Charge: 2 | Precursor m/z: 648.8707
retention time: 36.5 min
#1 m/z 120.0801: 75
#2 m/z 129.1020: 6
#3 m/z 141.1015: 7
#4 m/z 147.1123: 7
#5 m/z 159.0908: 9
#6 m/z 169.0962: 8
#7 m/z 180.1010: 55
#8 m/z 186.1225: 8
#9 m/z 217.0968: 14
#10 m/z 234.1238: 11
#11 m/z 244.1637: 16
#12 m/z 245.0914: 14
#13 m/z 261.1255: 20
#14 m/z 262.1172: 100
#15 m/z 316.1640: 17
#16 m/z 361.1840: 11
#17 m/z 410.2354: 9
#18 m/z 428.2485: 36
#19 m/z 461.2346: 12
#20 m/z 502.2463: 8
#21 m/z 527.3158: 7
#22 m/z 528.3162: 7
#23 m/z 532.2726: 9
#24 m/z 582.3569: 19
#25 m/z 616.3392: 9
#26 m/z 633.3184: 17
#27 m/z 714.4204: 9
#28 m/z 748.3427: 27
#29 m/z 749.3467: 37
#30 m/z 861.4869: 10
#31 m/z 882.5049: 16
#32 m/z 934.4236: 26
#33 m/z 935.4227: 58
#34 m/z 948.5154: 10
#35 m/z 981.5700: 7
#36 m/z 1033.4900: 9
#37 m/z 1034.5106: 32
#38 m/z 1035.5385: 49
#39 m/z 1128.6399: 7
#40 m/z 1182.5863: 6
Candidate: APFVAQTPPQLK
Conf.: high
Chemical formula: C61H97N15O16; Calculated monoisotopic mass: 1295.7238 Da; Error: +2.4 ppm; Explained intensity: 21%; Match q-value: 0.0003; Source protein: Serine/threonine-protein kinase unc-51 (unc-51, Q23023); Position in protein: 216-227; Species: Caenorhabditis elegans; Residues whose order the peaks leave open: A1-P2, A5-T7, P8-L11
Fragment ions:
- y1, 147.1123
- y5, 582.3569
- y8, 882.5049
- y9, 981.5700
- y10, 1128.6399
- b2, 169.0962
- b3, 316.1640
- y1-H2O, 129.1020
- a2, 141.1015
- Imm-F, 120.0801

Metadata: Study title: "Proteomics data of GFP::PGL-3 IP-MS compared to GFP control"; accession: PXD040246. Material from Caenorhabditis elegans was analysed. Recorded for this sample: material: embryos; treatment: heat stress (26 °C); extract: GFP-Trap immunoprecipitation. Enzyme: trypsin. The mass spectrometer used was Orbitrap Exploris 480, with HCD as the fragmentation method.